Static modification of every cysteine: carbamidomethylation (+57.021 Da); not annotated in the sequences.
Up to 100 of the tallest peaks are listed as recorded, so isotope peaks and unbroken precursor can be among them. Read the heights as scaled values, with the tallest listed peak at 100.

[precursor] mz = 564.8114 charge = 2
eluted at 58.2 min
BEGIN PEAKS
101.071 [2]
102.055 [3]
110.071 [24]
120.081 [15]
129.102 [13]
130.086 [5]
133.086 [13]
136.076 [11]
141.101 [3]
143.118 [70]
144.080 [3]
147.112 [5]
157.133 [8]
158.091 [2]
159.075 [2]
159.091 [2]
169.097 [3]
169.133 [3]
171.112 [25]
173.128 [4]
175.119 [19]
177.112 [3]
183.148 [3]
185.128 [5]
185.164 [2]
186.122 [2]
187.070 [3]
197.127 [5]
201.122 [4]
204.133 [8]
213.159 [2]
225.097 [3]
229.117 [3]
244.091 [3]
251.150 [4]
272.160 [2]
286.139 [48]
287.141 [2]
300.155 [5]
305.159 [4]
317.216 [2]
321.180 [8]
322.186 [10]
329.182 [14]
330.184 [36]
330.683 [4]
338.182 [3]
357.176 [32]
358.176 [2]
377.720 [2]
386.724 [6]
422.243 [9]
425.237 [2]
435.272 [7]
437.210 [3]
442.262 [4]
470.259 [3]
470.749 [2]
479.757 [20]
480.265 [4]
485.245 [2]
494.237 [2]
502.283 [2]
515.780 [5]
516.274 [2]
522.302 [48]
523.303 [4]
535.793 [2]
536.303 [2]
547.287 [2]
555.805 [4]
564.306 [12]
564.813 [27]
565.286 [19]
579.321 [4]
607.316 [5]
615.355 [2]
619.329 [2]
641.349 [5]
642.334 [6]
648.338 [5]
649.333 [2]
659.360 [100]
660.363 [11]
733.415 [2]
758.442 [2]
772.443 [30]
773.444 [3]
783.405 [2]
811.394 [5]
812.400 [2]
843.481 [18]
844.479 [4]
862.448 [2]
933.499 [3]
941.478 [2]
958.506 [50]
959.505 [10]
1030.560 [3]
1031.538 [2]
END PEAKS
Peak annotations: y1+ +R at 175.12; y2+ +F at 322.19; y3+ +I at 435.27; y4+ +S at 522.30; y5+ +H at 659.36; y5++ at 330.18; y6+ +I at 772.44; y6++ at 386.72; y7+ +A at 843.48; y7++ at 422.24; y8+ +D at 958.51; y8++ at 479.76; y9++ +I at 536.30; b2+ +GI at 171.11; b3+ +D at 286.14; b4+ +A at 357.18; b5+ +I at 470.26; b6+ +H at 607.32; y1-NH3+ at 158.09; y2-NH3+ at 305.16; y5-H2O+ at 641.35; y5-NH3+ at 642.33; y5-H2O++ at 321.18; y6-H2O++ at 377.72; y8-NH3+ at 941.48; y8-H2O++ at 470.75; a2+ at 143.12; a4+ at 329.18; a5+ at 442.26; a6+ at 579.32; precursor-H2O++ at 555.81; precursor++ at 564.81; AI-CO internal at 157.13; DA-CO internal at 159.08; SI-CO internal at 173.13; AI internal at 185.13; DA internal at 187.07; SI internal at 201.12; HS internal at 225.10; ID internal at 229.12; IH internal at 251.15; IDA internal at 300.16; IHS internal at 338.18; DAIH internal at 437.21; HSIF internal at 485.25; H immonium at 110.07; F immonium at 120.08; b3+ iso1 at 287.14; y5++ iso1 at 330.68; b4+ iso1 at 358.18; y8++ iso1 at 480.27; y4+ iso1 at 523.30; y5+ iso1 at 660.36; y6+ iso1 at 773.44; y7+ iso1 at 844.48; y8+ iso1 at 959.51
Proposed sequence: GIDAIHSIFR
Conf.: high, 99%
Next best: -
Molecular formula: C51H81N15O14
Monoisotopic mass: 1127.6087 Da
Precursor mass error: -0.4 ppm
Matched intensity: 81%
Cleavages seen: 9 of 9
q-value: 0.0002
From protein: Bridge-like lipid transfer protein family member 3B (Bltp3b, A2RSJ4)
Residues: 1038-1047
Protein's organism: Mus musculus

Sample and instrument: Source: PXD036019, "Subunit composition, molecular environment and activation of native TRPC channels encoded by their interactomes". The study's record names Mus musculus and Rattus norvegicus. The proteins had been digested by trypsin.